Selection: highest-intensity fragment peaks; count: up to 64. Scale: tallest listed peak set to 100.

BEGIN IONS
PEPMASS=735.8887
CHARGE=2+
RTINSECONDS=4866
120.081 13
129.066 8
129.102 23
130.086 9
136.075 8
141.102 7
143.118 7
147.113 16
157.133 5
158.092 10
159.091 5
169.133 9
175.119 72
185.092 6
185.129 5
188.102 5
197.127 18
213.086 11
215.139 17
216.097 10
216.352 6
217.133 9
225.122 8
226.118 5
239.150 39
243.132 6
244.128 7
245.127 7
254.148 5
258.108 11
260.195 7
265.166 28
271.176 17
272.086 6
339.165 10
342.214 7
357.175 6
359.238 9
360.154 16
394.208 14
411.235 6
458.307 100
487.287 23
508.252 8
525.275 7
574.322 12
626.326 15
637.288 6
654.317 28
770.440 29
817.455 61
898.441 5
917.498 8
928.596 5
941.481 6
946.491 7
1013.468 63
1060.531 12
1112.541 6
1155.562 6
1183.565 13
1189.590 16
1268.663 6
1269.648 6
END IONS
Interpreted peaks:
m/z 175.12: y1 +R
m/z 359.24: y3 +AL
m/z 458.31: y4 +V
m/z 817.46: y7 +PFD
m/z 946.49: y8 +E
m/z 1060.53: y9 +N
m/z 1189.59: y10 +E
m/z 411.24: b3 +[Delta:H(2)C(2)]-VRE
m/z 525.28: b4 +N
m/z 654.32: b5 +E
m/z 898.44: b7 +PF
m/z 1013.47: b8 +D
m/z 1112.54: b9 +V
m/z 1183.57: b10 +A
m/z 158.09: y1-NH3
m/z 271.18: y2-NH3
m/z 342.21: y3-NH3
m/z 265.17: b2-NH3
m/z 394.21: b3-NH3
m/z 508.25: b4-NH3
m/z 637.29: b5-NH3
m/z 626.33: a5
m/z 157.13: internal AL-CO
m/z 185.13: internal AL
m/z 217.13: internal PF-CO
m/z 245.13: internal PF
m/z 360.15: internal PFD
m/z 120.08: imm. F
Top candidate: [Delta:H(2)C(2)]-VRENEPFDVALR
Confidence: 0.85
Could also be: none
Calculated mass: 1469.7627 Da; Precursor mass error: +0.1 ppm; Matched intensity: 60%; Bonds covered: 9 of 11; Protein: Small ribosomal subunit protein bS21 (rpsU, B4EW58); Position in protein: 6-17; Precursor neutral mass: 1469.763 Da

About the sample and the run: Species in the dataset: Candida albicans and Proteus mirabilis HI4320. Experimental condition: strain: HI4320; medium: KBM cell culture medium; treatment: none (unconditioned medium); time: 5 h. Proteolysis: trypsin. The peptides were measured on Q Exactive HF.